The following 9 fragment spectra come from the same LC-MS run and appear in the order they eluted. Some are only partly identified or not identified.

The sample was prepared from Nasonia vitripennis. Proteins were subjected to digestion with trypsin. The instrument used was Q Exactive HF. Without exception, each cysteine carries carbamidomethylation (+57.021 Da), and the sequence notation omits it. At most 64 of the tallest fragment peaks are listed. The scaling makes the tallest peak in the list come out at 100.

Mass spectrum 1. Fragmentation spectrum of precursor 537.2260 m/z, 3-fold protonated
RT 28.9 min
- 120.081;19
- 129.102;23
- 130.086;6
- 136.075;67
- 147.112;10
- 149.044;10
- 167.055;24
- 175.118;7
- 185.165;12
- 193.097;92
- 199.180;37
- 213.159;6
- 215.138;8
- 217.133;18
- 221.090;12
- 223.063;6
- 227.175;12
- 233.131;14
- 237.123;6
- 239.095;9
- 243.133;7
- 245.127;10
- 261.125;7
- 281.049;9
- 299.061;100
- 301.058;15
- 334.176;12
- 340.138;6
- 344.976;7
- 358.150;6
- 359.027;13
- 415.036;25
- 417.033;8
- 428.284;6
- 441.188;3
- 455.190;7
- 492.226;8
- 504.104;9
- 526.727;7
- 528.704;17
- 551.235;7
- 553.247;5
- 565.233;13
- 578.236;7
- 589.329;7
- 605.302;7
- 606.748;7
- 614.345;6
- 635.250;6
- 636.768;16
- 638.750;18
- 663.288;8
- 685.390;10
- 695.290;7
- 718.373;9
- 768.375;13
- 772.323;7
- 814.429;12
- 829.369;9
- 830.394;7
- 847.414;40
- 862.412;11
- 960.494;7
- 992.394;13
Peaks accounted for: 120.081: imm. F, 136.075: imm. Y, 193.097: a(2), 221.090: b(2), 237.123: y(2), 334.176: y(3), 358.150: int(GYH), 565.233: b(10)++, 578.236: b(5), 635.250: b(6), 638.750: b(11)++, 663.288: y(12)-CH4SO++, 695.290: y(12)++, 992.394: b(9)
Plausible peptides: {"GYGYHGYGHHM[+15.9949]PFA": "favoured, 75%"}
Observed mass: 1608.656 Da

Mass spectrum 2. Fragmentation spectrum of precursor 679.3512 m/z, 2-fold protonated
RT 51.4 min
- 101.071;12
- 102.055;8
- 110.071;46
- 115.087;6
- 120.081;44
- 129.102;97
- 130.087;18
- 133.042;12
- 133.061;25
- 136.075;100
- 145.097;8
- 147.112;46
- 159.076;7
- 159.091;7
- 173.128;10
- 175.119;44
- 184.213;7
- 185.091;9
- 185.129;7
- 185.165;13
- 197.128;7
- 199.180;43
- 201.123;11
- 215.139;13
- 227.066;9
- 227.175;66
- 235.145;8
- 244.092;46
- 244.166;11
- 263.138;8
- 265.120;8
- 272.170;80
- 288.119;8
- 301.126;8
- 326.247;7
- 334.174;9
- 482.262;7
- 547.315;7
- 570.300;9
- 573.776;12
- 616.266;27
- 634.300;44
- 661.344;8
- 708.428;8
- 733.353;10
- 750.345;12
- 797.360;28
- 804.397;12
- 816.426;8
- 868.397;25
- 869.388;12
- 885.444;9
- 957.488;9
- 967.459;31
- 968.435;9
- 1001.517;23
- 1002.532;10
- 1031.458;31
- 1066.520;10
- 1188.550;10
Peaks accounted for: 101.071: imm. Q, 136.075: imm. Y, 175.119: y(1), 199.180: a(2), 227.175: b(2), 326.247: b(3), 334.174: int(VYA), 570.300: y(5)-CH4SO, 634.300: y(5), 797.360: y(6), 804.397: y(7)-CH4SO, 868.397: y(7), 967.459: y(8)-CH4SO, 1031.458: y(8)
Plausible peptides: {"ILVYAYPSM[+15.9949]QR with an M+1 precursor": "secure, 98%"}
Taxon: Nasonia vitripennis | Observed mass: 1356.688 Da (M+1 peak)

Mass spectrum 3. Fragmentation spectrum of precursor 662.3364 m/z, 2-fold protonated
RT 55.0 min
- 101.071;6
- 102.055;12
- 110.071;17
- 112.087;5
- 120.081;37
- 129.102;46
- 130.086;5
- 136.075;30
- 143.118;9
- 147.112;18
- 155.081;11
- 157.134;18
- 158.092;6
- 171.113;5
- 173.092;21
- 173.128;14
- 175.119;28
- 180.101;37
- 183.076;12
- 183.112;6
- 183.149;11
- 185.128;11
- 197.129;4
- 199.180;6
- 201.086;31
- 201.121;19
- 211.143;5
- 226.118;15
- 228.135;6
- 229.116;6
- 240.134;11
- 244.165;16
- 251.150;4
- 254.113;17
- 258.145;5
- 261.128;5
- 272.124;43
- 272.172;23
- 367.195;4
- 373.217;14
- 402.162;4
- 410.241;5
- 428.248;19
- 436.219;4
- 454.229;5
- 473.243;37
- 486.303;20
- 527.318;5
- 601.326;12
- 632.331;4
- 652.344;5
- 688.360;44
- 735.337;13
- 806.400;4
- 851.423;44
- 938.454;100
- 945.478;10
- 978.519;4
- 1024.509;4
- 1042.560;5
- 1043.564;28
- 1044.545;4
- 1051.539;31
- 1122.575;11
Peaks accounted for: 102.055: a(1), 112.087: imm. R-NH3, 136.075: imm. Y, 157.134: int(AL-CO), 158.092: y(1)-NH3, 173.092: a(2), 173.128: int(LS-CO), 175.119: y(1), 183.076: b(2)-H2O, 183.112: int(LS-H2O), 185.128: int(AL), 201.086: b(2), 201.121: int(LS), 229.116: int(DL), 254.113: b(3)-H2O, 272.124: b(3), 272.172: y(2), 367.195: b(4)-H2O, 373.217: y(3), 454.229: b(5)-H2O, 486.303: y(4), 601.326: y(5), 688.360: y(6), 851.423: y(7), 938.454: y(8), 1051.539: y(9), 1122.575: y(10)
Plausible peptides: {"EAALSYSDLTPR with an M+1 precursor": "secure, 99%"}
Taxon: Nasonia vitripennis | Observed mass: 1322.658 Da (M+1 peak)

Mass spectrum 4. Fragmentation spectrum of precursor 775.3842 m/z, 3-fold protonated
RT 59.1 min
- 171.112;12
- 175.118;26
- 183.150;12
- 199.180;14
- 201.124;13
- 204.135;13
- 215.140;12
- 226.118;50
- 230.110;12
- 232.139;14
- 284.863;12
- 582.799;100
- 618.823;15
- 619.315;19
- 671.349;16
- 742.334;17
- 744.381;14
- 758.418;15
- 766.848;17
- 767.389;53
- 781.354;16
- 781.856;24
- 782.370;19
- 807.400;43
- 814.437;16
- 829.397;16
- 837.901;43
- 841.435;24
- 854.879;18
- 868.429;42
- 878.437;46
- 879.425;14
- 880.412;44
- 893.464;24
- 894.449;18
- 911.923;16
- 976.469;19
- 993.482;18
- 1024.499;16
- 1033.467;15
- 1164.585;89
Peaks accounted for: 175.118: y(1), 230.110: int(AGT), 232.139: y(2), 807.400: y(7), 814.437: b(7), 878.437: y(8)
Plausible peptides: {"TDKIAVWTGDAGTQASVM[+15.9949]EIGR with an M+2 precursor": "favoured, 80%", "TDKIAVWTGDAGTQ[+0.9840]ASVM[+15.9949]EIGR with an M+1 precursor": "outside chance, 5%"}
Observed mass: 2323.131 Da (M+2 peak)

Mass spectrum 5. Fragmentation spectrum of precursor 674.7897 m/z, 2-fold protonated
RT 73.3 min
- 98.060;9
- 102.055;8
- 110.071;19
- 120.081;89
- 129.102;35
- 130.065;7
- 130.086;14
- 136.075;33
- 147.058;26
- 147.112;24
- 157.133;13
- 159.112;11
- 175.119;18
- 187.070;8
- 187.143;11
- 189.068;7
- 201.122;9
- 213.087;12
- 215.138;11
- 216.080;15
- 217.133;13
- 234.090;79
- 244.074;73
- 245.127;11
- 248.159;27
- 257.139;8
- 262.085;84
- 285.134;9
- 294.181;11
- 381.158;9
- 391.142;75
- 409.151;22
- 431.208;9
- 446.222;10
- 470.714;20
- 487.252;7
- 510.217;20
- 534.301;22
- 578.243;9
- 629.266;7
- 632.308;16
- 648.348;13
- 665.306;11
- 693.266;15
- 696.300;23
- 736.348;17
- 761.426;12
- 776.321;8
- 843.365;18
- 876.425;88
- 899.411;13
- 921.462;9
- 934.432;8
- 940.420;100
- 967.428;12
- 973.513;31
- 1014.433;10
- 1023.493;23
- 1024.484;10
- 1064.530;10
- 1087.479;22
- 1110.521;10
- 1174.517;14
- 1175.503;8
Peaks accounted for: 102.055: imm. E, 120.081: imm. F, 136.075: imm. Y, 175.119: y(1), 187.070: b(2), 665.306: y(5), 736.348: y(6), 899.411: y(7), 1014.433: y(8)
Plausible peptides: {"ADFDYAEVMMR with an M+1 precursor": "probable, 90%"}
Taxon: Nasonia vitripennis | Observed mass: 1347.565 Da (M+1 peak)

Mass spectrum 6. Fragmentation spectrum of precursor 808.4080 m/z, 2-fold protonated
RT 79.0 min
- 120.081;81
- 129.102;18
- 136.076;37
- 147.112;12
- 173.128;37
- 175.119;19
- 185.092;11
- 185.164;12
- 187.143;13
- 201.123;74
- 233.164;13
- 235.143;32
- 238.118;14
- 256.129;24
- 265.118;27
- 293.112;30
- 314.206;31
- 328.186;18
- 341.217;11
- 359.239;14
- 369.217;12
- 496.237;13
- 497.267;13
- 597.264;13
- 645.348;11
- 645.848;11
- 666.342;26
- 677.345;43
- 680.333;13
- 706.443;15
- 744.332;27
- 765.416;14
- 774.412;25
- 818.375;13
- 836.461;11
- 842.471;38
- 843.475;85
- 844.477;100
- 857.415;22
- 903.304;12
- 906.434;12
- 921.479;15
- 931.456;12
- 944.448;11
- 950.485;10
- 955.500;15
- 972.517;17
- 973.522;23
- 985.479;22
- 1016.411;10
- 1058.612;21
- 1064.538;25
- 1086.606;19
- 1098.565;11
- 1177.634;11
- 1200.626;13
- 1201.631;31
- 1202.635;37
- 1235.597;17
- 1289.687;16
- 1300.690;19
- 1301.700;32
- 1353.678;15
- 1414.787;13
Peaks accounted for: 120.081: imm. F, 136.076: imm. Y, 175.119: y(1), 235.143: a(2), 238.118: int(PSA-H2O), 256.129: int(PSA), 497.267: int(PSALQ), 597.264: y(5), 645.348: y(12)-CH4SO++, 645.848: y(12)-CH4SO++ 13C, 677.345: y(12)++, 680.333: y(6)-CH4SO, 744.332: y(6), 857.415: y(7), 921.479: y(8)-CH4SO, 985.479: y(8), 1098.565: y(9), 1289.687: y(12)-CH4SO, 1353.678: y(12)
Plausible peptides: {"YVPSALQLFSTSM[+15.9949]R": "probable, 90%"}
Observed mass: 1614.801 Da

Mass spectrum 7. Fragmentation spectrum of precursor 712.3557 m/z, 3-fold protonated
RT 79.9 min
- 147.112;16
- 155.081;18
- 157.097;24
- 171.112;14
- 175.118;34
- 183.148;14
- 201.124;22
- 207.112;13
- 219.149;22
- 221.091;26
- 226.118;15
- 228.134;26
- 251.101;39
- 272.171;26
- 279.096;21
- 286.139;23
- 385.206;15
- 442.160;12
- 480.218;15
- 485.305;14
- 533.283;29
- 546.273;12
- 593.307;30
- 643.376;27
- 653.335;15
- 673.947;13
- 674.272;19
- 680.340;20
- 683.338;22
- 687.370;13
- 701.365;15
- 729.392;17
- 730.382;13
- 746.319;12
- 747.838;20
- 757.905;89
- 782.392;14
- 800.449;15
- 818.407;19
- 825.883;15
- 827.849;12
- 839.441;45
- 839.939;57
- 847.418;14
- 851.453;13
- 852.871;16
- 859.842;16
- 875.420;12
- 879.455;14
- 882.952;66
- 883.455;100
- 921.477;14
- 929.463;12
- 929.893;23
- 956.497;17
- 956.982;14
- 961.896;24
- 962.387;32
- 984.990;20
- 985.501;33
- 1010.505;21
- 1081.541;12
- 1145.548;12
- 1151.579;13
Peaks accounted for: 175.118: y(1), 221.091: b(2), 286.139: int(GDL), 643.376: y(11)++, 729.392: y(13)++, 757.905: y(14)++, 839.441: y(15)++, 839.939: y(15)++ 13C, 882.952: y(16)++, 883.455: y(16)++ 13C, 956.497: y(17)++, 984.990: y(18)++, 985.501: y(18)++ 13C
Plausible peptides: {"YGFSYGGDLAFQVLGRPER with an M+3 precursor": "probable, 90%"}
Taxon: Nasonia vitripennis | Observed mass: 2134.045 Da (M+3 peak)

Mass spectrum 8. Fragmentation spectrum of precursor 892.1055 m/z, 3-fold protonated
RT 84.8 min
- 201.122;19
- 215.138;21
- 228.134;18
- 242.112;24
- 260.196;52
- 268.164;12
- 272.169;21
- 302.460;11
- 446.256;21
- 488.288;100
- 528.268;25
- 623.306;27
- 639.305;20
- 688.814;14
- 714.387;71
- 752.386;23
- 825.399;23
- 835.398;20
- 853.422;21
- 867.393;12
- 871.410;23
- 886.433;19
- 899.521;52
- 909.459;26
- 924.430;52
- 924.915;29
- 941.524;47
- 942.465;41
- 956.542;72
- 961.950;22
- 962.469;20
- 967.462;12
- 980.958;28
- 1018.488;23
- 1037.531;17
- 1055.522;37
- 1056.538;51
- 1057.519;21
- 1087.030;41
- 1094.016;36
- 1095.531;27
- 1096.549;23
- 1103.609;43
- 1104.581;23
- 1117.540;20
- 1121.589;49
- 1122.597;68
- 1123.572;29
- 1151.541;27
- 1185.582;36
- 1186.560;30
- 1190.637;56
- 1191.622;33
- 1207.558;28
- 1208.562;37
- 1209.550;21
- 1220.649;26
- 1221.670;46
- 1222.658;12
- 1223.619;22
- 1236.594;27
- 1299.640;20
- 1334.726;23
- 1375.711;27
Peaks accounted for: 242.112: b(3)-H2O, 260.196: y(2), 488.288: y(4), 623.306: b(11)++, 639.305: b(6), 688.814: b(12)++, 714.387: y(6), 752.386: b(7), 853.422: b(8), 867.393: b(15)++, 886.433: p-NH3+++, 924.430: b(16)++, 941.524: y(8), 961.950: y(16)++, 980.958: b(17)++, 1018.488: y(17)++, 1056.538: y(9), 1087.030: y(18)++, 1094.016: b(19)++, 1117.540: b(10), 1151.541: y(19)++, 1185.582: y(10), 1236.594: y(21)++
Plausible peptides: {"TTGLEHLTLEQMLEDNLPEPMLK with a sodium ion in place of a proton (+21.982 Da); the site is not settled": "probable, 90%"}
Taxon: Nasonia vitripennis | Observed mass: 2673.295 Da

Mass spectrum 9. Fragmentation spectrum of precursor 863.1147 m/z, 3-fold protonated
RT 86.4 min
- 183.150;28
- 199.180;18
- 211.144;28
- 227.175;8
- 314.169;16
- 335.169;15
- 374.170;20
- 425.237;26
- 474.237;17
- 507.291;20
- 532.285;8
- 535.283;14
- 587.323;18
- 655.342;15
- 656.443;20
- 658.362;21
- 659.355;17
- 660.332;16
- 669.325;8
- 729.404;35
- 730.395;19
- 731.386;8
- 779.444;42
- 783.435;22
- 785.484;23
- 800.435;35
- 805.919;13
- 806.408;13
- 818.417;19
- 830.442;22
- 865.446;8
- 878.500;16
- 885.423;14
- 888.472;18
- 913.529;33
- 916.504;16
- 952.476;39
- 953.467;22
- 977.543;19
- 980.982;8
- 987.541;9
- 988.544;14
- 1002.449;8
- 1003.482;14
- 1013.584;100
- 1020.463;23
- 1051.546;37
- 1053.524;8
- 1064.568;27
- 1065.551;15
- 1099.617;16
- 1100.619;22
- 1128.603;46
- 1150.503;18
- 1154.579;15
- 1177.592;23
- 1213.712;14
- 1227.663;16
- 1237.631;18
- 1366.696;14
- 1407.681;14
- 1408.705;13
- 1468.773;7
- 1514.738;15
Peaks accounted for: 474.237: y(4), 587.323: y(5), 658.362: y(6), 660.332: b(6), 729.404: y(7), 731.386: b(7), 800.435: y(8), 818.417: b(8), 913.529: y(9), 1002.449: b(10)-H2O, 1020.463: b(10), 1053.524: b(11)-CH4SO, 1099.617: y(11), 1100.619: y(11) 13C
Plausible peptides: {"QM[+15.9949]VATLASSDPPSAISVIAAAINGQR with an M+3 precursor": "probable, 90%"}
Taxon: Nasonia vitripennis | Observed mass: 2586.322 Da (M+3 peak)